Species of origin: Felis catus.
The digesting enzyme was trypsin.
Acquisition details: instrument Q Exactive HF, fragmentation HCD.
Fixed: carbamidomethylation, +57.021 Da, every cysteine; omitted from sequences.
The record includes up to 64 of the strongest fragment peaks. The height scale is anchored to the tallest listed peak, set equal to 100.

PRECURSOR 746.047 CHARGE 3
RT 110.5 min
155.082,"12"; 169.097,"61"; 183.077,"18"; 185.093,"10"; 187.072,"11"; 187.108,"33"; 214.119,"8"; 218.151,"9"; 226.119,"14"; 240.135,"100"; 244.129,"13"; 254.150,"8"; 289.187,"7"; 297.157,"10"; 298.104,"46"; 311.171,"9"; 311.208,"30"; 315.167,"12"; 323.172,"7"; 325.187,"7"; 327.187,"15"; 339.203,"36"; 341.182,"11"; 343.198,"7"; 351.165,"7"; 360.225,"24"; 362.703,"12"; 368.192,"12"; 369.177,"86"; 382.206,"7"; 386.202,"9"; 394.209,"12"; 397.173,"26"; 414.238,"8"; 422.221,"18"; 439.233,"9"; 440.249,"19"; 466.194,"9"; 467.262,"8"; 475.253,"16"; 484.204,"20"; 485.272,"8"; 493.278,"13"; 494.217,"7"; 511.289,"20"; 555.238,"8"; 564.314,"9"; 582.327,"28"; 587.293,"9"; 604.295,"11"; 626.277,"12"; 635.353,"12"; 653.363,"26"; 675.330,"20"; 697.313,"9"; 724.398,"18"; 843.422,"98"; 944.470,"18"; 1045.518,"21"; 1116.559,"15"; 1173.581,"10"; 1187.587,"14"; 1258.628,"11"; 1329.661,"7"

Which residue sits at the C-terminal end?
K = lysine.

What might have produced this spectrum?
- (pyro)-QADVPAAVTAAAAATTPAAEDAAAK, very strong, 99%

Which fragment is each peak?
y_2 218.15; y_3 289.19; y_4 360.23; y_5 475.25; y_6 604.30; y_7 675.33; y_9 843.42; y_10 944.47; y_11 1045.52; y_12 1116.56; y_13 1187.59; y_14 1258.63; y_15 1329.66; b_2 183.08; b_3 298.10; b_4 397.17; y_4-NH3 343.20; b_14-H2O 1173.58; a_2 155.08; a_4 369.18; int(AAA) 214.12; int(TAA-H2O) 226.12; int(PAA) 240.14; int(TAA) 244.13; int(TAAA) 315.17; int(VPAA) 339.20; int(TPAA) 341.18; int(PAAVT) 440.25; int(PAAED) 484.20; int(PAAVTA) 511.29; int(PAAEDA) 555.24

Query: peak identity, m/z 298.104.
The ion b_3 gives the peak at m/z 298.104; it corresponds to the first 3 residues (QAD), charge 1+.